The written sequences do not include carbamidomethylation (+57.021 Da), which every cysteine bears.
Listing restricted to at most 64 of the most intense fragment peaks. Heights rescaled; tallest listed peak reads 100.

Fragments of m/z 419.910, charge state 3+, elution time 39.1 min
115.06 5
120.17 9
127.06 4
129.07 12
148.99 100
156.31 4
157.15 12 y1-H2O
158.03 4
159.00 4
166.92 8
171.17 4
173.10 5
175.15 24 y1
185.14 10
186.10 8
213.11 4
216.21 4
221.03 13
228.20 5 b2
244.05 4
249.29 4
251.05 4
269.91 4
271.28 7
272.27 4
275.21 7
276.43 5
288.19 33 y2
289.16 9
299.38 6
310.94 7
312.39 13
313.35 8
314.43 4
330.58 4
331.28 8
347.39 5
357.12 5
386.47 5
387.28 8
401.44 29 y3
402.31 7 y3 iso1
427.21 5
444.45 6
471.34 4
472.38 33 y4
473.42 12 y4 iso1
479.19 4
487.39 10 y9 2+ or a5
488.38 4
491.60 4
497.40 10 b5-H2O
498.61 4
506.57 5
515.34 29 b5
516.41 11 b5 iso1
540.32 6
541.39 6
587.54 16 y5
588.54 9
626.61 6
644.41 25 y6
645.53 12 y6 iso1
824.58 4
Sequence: KVGTEVGDAILR 0.99
Elemental formula: C54H96N16O18; Calculated monoisotopic mass: 1256.7089 Da; Share of listed intensity explained: 41%; Cleavages seen: 8 of 11; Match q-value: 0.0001; Order not shown by the fragments: K1-V2, G3-E5

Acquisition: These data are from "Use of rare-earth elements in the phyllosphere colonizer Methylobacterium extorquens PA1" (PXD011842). Organism of origin: Methylorubrum extorquens PA1. Protease used: trypsin. Recorded with HCD fragmentation (instrument: Orbitrap Fusion). Expect fragment mass errors of up to 0.5 m/z.